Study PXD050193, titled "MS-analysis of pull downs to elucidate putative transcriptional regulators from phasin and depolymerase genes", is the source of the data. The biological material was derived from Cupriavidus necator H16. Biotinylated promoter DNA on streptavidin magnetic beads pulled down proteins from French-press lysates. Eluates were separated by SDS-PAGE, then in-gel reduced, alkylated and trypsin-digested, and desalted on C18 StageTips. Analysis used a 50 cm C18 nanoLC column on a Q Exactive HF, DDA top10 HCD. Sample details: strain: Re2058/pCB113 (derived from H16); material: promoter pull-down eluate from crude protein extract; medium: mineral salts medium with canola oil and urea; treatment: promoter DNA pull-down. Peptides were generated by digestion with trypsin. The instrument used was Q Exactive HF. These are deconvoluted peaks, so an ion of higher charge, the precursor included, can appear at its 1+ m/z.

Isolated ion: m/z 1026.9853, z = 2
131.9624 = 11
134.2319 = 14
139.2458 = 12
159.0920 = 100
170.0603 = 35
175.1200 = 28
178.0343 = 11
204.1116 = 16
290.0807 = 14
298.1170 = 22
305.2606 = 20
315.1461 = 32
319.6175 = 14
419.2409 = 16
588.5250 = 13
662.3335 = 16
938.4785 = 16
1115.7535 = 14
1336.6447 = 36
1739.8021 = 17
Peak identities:
- y1, 175.1200
- y3, 419.2409
- y6, 662.3335
- y8, 938.4785
- y12, 1336.6447
- b2, 315.1461
- b2-NH3, 298.1170
- internal-C[Carbamidomethyl]E, 290.0807
- imm. W, 159.0920
Rank 1: WQC[Carbamidomethyl]ELGNNLYIAGDMLR (high)
Molecular formula: C89H137N25O27S2; Monoisotopic mass: 2051.9557 Da; Mass error: +0.2 ppm; Intensity explained: 61%; Bond coverage: 6 of 16; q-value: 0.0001; Precursor neutral mass: 2051.956 Da